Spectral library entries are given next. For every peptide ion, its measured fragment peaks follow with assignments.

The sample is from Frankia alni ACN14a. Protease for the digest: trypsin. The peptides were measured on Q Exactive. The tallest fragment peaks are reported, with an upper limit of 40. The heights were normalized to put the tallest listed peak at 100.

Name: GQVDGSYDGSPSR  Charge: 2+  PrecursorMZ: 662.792
110.071; 5% / 129.066; 8% / 129.102; 4% / 141.066; 4% / 152.035; 4% / 169.060; 29% <b2-NH3>
175.119; 18% <y1> / 186.087; 100% <b2> / 215.570; 12% / 285.155; 5% <b3> / 342.178; 5% <y3-NH3> / 359.202; 11% <y3>
474.851; 4% / 503.258; 32% <y5> / 599.353; 6% / 618.281; 13% <y6> / 781.346; 23% <y7> / 868.377; 7% <y8>
925.399; 45% <y9> / 1040.429; 50% <y10> / 1139.495; 27% <y11>
Estimated probability: 99%

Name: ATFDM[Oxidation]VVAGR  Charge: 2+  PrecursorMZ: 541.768
86.097; 90% / 100.076; 20% / 104.053; 19% <Imm-M> / 120.081; 100% <Imm-F> / 127.087; 14% / 136.076; 67%
145.097; 50% <a2> / 155.082; 10% <b2-H2O> / 173.092; 40% <b2> / 175.119; 24% <y1> / 221.128; 22% / 232.140; 20% <y2>
249.159; 66% / 262.151; 13% / 263.070; 9% <internal DM[Oxidation]> / 263.103; 11% <internal FD> / 277.154; 11% / 302.150; 12% <b3-H2O>
303.178; 51% <y3> / 324.676; 7% <y6^2> / 402.245; 69% <y4> / 410.138; 13% <internal FDM[Oxidation]> / 423.727; 14% <y8-CH4SO^2> / 455.723; 11% <y8^2>
492.258; 40% / 498.305; 21% / 501.315; 51% <y5> / 502.312; 9% / 577.276; 15% / 584.352; 28% <y6-CH4SO>
648.342; 28% / 699.379; 47% <y7-CH4SO> / 749.354; 8% / 763.377; 48% <y7> / 778.387; 11% / 788.370; 9%
806.380; 92% / 846.445; 32% <y8-CH4SO> / 910.444; 19% <y8> / 969.443; 27%
Estimated probability: 99%

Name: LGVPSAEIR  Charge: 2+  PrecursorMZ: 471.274
70.066; 37% <Imm-P> / 72.082; 93% <Imm-V> / 74.061; 2% / 86.097; 28% <Imm-L/I> / 112.087; 2% <Imm-R-NH3> / 116.071; 2%
120.081; 2% / 129.103; 3% <internal GV-CO> / 143.118; 6% <a2> / 157.097; 6% <internal GV> / 157.133; 4% / 171.113; 29% <b2>
175.119; 14% <y1> / 185.092; 6% <internal PS> / 187.144; 9% / 197.129; 2% <internal VP> / 215.140; 3% / 215.552; 1%
225.160; 7% / 270.182; 5% <b3> / 288.203; 18% <y2> / 327.682; 2% <y6-H2O^2> / 336.687; 73% <y6^2> / 385.171; 5% <internal PSAE>
417.246; 3% <y3> / 488.283; 12% <y4> / 529.293; 2% / 535.266; 3% / 564.809; 2% / 572.310; 4%
575.315; 30% <y5> / 592.285; 2% / 599.337; 3% / 613.334; 3% / 654.359; 3% / 655.347; 4% <y6-NH3>
672.368; 100% <y6> / 771.432; 2% <y7> / 828.458; 6% <y8> / 829.472; 2%
Estimated probability: 99%

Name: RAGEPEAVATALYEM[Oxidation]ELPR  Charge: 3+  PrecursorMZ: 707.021
171.113; 21% <internal AV> / 175.119; 36% <y1> / 199.108; 20% / 201.123; 16% / 226.119; 15% / 272.172; 86% <y2>
356.174; 27% <b7^2> / 385.256; 16% <y3> / 405.709; 40% <b8^2> / 414.208; 16% <b4> / 441.226; 15% <b9^2> / 482.746; 42% <b10-H2O^2>
518.264; 29% <b11-H2O^2> / 568.820; 22% / 614.401; 22% / 625.365; 15% / 640.306; 34% <b6> / 656.369; 23%
661.333; 19% <y5> / 711.342; 100% <b7> / 726.379; 24% <y6-CH4SO> / 782.420; 16% <a8> / 790.374; 32% <y6> / 810.412; 45% <b8>
836.356; 32% / 856.530; 15% / 881.448; 29% <b9> / 889.440; 49% <y7-CH4SO> / 953.441; 65% <y7> / 964.486; 17% <b10-H2O>
985.569; 18% / 1002.525; 32% <y8-CH4SO> / 1053.533; 36% <b11> / 1066.526; 30% <y8> / 1137.567; 15% <y9> / 1138.590; 15%
1143.638; 29% / 1166.616; 23% <b12> / 1214.676; 23% / 1249.711; 17%
Estimated probability: 99%

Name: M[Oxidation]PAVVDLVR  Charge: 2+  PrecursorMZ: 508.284
72.082; 13% <Imm-V> / 86.097; 11% <Imm-L/I> / 120.048; 6% <a1> / 136.076; 5% / 141.102; 5% <internal PA-CO> / 143.118; 5%
153.103; 7% / 158.092; 4% <y1-NH3> / 169.097; 15% <internal PA> / 175.119; 35% <y1> / 181.097; 41% <b2-CH4SO> / 200.075; 6%
217.100; 13% <a2> / 224.103; 4% / 228.069; 8% / 234.123; 7% / 245.095; 35% <b2> / 252.134; 14% <b3-CH4SO>
268.165; 6% <internal PAV> / 278.150; 38% / 298.122; 5% <b3-H2O> / 299.105; 6% / 306.145; 7% / 316.133; 17% <b3>
387.271; 38% <y3> / 391.231; 13% / 415.201; 7% <b4> / 434.766; 19% <y8^2> / 439.758; 23% / 467.279; 9%
476.285; 100% <parent-CH4SO^2> / 490.764; 5% / 499.278; 14% <parent-H2O^2> / 502.298; 39% <y4> / 565.297; 7% <b6-CH4SO> / 601.367; 66% <y5>
700.435; 51% <y6> / 771.472; 50% <y7> / 781.456; 7% / 868.526; 28% <y8>
Estimated probability: 99%